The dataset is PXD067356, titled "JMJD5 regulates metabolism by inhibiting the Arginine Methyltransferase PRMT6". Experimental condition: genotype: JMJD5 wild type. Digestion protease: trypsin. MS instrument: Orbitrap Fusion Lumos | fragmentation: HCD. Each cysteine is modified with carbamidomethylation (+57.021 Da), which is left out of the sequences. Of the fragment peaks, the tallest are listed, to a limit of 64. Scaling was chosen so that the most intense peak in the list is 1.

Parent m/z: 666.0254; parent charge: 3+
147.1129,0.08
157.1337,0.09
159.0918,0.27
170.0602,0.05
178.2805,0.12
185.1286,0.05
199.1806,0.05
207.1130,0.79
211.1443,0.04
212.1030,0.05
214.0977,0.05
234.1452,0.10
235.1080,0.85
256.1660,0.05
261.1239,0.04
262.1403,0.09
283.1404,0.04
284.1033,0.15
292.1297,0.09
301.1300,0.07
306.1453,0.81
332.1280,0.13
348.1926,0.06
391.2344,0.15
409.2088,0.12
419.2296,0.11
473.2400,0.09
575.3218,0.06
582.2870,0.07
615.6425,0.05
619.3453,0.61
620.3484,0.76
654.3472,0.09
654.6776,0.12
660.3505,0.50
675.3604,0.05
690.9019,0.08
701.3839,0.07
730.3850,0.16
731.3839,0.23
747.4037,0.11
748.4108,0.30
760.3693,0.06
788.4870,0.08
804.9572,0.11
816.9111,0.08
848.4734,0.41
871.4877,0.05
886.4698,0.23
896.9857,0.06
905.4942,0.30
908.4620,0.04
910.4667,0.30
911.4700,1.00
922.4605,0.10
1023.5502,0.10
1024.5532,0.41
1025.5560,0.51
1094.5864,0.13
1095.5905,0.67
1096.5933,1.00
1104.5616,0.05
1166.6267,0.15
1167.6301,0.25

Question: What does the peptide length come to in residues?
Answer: The peptide is 17 residues long.

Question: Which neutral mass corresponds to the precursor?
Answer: 1995.054 Da, from (m/z − 1.00728) × 3.

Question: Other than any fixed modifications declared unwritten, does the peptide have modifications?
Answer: No modifications to list.

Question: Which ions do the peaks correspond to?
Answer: y1+ +K at 147.1129 | y2+ +S at 234.1452 | y7+ at 788.4870 | y12++ at 690.9019 | y13++ +D at 748.4108 | y14++ +L at 804.9572 | y15++ +S at 848.4734 | y16++ +N at 905.4942 | b2+ +WN at 301.1300 | y16-NH3++ at 896.9857 | b2-NH3+ at 284.1033 | b13-NH3++ at 760.3693 | b14-NH3++ at 816.9111 | parent-NH3+++ at 660.3505 | Imm-W at 159.0918

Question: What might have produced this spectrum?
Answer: WNSLDEGRHLTLNLLSK
Est. probability: 99%
Likely co-fragmented peptide: YAALYQPLFDK [z=2] - b2+ at 235.1080 | y2+ at 262.1403 | b3+ at 306.1453 | y3+ at 409.2088 | b4+ at 419.2296 | y5+ at 619.3453 | y6+ at 747.4037 | y7+ at 910.4667 | y8+ at 1023.5502 | y9+ at 1094.5864